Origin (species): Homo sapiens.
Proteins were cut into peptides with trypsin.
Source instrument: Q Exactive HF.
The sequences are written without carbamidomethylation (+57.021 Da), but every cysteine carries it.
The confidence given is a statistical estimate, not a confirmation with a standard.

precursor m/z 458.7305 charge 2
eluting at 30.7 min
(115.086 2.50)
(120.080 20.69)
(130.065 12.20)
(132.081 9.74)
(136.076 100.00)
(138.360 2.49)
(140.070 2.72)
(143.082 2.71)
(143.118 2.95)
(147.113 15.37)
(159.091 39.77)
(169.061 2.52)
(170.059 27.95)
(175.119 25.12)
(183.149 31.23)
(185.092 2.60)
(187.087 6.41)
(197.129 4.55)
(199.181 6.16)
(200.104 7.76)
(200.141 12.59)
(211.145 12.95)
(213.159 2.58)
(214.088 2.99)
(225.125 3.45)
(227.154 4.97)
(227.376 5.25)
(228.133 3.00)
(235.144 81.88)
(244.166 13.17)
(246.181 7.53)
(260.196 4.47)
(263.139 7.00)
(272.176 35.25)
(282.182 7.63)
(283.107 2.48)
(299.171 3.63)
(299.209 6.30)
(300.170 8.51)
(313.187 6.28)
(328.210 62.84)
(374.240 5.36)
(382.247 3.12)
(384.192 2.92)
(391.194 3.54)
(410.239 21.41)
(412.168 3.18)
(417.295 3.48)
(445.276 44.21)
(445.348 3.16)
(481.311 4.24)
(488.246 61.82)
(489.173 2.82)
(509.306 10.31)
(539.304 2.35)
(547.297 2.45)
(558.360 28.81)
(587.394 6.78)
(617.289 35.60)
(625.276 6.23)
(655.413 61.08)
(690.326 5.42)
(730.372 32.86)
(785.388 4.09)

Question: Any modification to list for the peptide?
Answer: Modifications to report: none.

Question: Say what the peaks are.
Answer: 175.119 [y1 +R], 391.194 [y3 +SE], 488.246 [y4 +P], 617.289 [y5 +E], 730.372 [y6 +L], 300.170 [b2 +WL], 272.176 [a2], 159.091 [imm W]

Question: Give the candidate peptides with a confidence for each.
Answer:
1) WLEPSER: confident

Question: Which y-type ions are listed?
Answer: y1, y3, y4, y5 and y6.

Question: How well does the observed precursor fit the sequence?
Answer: The error is +1.5 ppm relative to the theoretical m/z of 458.7298.

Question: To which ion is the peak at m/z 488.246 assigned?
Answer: The ion y4 accounts for m/z 488.246: the last 4 residues (PSER), charge 1+.

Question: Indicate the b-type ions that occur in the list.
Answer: b2.